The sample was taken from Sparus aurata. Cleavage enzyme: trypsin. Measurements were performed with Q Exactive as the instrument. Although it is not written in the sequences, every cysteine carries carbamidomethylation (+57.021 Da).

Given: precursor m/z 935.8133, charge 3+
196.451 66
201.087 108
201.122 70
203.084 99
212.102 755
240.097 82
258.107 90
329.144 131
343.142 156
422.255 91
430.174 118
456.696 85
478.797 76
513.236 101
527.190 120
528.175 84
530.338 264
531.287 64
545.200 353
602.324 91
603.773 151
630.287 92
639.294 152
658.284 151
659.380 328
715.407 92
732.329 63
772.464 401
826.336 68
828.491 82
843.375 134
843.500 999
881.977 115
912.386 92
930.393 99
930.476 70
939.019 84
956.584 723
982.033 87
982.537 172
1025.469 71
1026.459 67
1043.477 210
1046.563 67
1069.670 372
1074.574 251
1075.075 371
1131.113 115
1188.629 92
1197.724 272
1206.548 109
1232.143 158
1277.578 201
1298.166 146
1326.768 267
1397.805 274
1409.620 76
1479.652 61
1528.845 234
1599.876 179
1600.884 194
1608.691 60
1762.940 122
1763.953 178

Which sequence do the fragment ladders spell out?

The 3+ precursor at m/z 935.8133 corresponds to a neutral mass of 2804.418 Da.

Start at 19.018 (water plus a proton) and follow the y series from the C-terminus:
y 530.338: +511.320 = an open gap
y 659.380: +129.042 = E
y 772.464: +113.084 = L/I
y 843.500: +71.036 = A
y 956.584: +113.084 = L/I
y 1069.670: +113.086 = L/I
y 1197.724: +128.054 = Q
y 1326.768: +129.044 = E
y 1397.805: +71.037 = A
y 1528.845: +131.040 = M
y 1599.876: +71.031 = A
y 1762.940: +163.064 = Y
Delta (MH+ - last y): 1042.49 = an open gap

b-ion ladder, read starting at the N-terminus, from a single proton (1.007):
b2 212.102: +211.095 = possibly N + P (order not shown)
b3 343.142: +131.040 = M
b4 430.174: +87.032 = S
b5 545.200: +115.026 = D
b6 658.284: +113.084 = L/I
b 930.393: +272.109 = an open gap
b 1043.477: +113.084 = L/I
b 1206.548: +163.071 = Y
b 1277.578: +71.030 = A
b 1479.652: +202.074 = possibly A + M, or D + S (order not shown)
b 1608.691: +129.039 = E

The steps fix [211.095]MSDL[272.109]LYAMAEQLLALE[511.320], where a mass stands for residues that they leave open. Each L may be isoleucine.

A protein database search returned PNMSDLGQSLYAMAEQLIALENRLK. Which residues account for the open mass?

211.095 = PN (calculated 211.096)
272.109 = GQS (calculated 272.112)
511.320 = NRLK (calculated 511.323)
Calculated mass 2804.420 Da; observed 2804.418 Da.

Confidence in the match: 99%
Peak annotations: internal-AE = 201.087, internal-SL = 201.122, internal-AM = 203.084, b2 = 212.102, internal-EQ-H2O = 240.097, internal-EQ = 258.107, internal-AEQ = 329.144, b3 = 343.142, y7(2+) = 422.255, b4 = 430.174, y8(2+) = 478.797, b5-H2O = 527.190, b5-NH3 = 528.175, y4 = 530.338, b5 = 545.200, a6 = 630.287, b6 = 658.284, y5 = 659.380, y6 = 772.464, b8-NH3 = 826.336, y7 = 843.500, y15(2+) = 881.977, b9-H2O = 912.386, b9 = 930.393, y8 = 956.584, y17(2+) = 982.033, y17(2+) isotope = 982.537, b10-H2O = 1025.469, b10-NH3 = 1026.459, b10 = 1043.477, y9 = 1069.670, y19(2+) = 1074.574, y19(2+) isotope = 1075.075, y20(2+) = 1131.113, y21(2+) = 1188.629, y10 = 1197.724, b11 = 1206.548, y22(2+) = 1232.143, b12 = 1277.578, y11 = 1326.768, y12 = 1397.805, b14 = 1479.652, y13 = 1528.845, y14 = 1599.876, y14 isotope = 1600.884, b15 = 1608.691, y15 = 1762.940, y15 isotope = 1763.953